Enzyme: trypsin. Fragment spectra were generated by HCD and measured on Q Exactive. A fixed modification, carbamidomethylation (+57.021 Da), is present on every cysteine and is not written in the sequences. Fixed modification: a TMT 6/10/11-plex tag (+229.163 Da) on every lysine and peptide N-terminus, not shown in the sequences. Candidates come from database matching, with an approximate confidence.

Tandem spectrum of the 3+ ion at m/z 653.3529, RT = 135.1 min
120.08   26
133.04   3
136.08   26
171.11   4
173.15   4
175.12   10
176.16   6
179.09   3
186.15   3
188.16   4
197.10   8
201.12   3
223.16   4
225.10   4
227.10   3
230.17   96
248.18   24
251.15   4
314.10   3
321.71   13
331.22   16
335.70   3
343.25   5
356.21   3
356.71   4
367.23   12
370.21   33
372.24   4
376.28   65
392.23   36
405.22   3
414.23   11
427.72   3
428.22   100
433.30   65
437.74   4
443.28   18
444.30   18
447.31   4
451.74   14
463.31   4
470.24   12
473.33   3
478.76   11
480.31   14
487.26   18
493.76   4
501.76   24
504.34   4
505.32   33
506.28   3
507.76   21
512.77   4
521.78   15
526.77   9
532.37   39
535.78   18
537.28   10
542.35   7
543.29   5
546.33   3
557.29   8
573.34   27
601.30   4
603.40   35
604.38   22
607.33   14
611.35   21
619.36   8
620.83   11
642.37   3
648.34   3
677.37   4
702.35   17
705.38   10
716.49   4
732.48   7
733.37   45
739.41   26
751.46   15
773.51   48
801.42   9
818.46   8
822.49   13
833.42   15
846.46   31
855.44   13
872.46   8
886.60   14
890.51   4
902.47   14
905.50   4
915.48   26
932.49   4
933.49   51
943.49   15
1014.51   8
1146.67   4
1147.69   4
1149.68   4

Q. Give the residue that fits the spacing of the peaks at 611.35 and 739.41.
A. The distance between the peaks is 128.06, which fits the residue mass of glutamine (Q), 128.06.

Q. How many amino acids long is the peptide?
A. 15 amino acid residues.

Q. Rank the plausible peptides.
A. HIMQYIAAVTNPSQR, probability 99%

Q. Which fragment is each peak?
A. 136.08 (Imm-Y), 175.12 (y(1)), 230.17 (intact tag), 367.23 (b(1)), 370.21 (b(4)^2), 427.72 (y(8)-H2O^2), 428.22 (y(8)-NH3^2), 451.74 (b(5)^2), 470.24 (y(4)-NH3), 480.31 (b(2)), 487.26 (y(4)), 601.30 (y(5)), 611.35 (b(3)), 702.35 (y(6)), 739.41 (b(4)), 801.42 (y(7)), 872.46 (y(8)), 902.47 (b(5)), 943.49 (y(9))

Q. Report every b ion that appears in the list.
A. b1, b2, b3, b4 and b5.

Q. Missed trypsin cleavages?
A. No site was missed.